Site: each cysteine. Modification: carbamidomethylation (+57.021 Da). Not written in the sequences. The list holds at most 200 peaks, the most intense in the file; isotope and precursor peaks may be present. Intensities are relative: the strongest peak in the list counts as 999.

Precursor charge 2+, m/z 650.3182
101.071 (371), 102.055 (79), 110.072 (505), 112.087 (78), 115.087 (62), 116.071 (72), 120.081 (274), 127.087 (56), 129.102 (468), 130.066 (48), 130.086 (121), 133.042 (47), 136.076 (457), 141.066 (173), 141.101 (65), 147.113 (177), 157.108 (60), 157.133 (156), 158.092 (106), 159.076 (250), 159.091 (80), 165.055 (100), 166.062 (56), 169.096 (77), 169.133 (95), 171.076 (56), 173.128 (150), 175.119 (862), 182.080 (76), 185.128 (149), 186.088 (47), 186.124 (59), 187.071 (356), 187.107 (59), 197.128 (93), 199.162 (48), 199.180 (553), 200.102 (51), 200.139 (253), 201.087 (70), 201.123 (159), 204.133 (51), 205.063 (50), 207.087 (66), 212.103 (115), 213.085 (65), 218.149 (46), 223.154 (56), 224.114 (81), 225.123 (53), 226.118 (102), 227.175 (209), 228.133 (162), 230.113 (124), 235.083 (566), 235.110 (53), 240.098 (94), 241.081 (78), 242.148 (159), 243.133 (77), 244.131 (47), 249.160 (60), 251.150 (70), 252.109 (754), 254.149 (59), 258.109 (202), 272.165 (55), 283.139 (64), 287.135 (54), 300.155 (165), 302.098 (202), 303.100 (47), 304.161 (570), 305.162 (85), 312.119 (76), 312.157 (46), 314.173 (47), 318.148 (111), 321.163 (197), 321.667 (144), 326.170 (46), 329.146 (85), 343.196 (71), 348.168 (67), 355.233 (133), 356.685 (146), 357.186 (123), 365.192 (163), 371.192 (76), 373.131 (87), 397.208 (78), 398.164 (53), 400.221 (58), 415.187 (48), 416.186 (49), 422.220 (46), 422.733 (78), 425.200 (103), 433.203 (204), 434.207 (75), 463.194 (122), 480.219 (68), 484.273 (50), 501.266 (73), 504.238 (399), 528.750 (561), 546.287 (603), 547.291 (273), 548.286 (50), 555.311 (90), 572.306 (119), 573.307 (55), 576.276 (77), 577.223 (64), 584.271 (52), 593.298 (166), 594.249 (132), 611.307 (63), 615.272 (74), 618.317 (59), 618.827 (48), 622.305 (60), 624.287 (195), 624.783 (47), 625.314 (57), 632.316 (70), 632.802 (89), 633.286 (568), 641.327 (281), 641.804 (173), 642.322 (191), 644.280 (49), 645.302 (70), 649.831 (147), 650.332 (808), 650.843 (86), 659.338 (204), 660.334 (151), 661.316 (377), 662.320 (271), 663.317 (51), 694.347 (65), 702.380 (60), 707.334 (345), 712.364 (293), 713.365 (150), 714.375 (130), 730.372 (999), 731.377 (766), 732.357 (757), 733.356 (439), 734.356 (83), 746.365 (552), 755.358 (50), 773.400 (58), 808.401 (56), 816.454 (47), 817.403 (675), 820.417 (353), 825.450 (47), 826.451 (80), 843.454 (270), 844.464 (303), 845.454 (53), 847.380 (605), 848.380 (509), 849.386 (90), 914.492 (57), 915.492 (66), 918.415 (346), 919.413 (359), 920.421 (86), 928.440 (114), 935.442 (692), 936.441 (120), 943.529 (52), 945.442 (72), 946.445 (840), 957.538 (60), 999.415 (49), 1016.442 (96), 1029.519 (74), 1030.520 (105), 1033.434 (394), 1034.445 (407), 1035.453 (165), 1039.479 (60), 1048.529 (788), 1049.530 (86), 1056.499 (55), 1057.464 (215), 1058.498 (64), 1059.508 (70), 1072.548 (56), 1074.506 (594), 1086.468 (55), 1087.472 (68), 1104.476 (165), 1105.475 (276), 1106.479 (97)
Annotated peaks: 175.119 y1 +R; 594.249 y4 +CCV; 707.334 y5 +L; 820.417 y6 +I; 935.442 y7 +D; 1048.529 y8 +L; 252.109 b2 +NH; 365.192 b3 +L; 480.219 b4 +D; 593.298 b5 +I; 157.108 y1-18; 158.092 y1-17; 577.223 y4-17; 918.415 y7-17; 1030.520 y8-18; 235.083 b2-17; 348.168 b3-17; 463.194 b4-17; 576.276 b5-17; 425.200 b7-17^2+; 224.114 a2; 641.804 precursor-17^2+; 110.072 imm. H; 112.087 imm. R-17; 133.042 imm. C(cam); 919.413 y7-17 isotope; 920.421 y7-17 2nd isotope; 936.441 y7 isotope; 1049.530 y8 isotope
Possible identities:
- NHLDILCCVR - secure
Monoisotopic mass: 1298.6224 Da | Error: -0.4 ppm | Matched intensity: 21% | Cleavages seen: 6 of 9 | Source protein: NPC intracellular cholesterol transporter 1 (Npc1, O35604) | Location: 793-802 | Species: Mus musculus | Measured neutral mass: 1298.622 Da | Residues the ladder does not order: N1-H2, C7-V9

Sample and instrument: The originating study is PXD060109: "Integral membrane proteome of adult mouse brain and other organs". In terms of species, the sample is from Mus musculus. Sample conditions: genotype: wild type; material: spleen; extract: integral membrane fraction (carbonate-extracted); time: adult. Proteins were subjected to digestion with trypsin.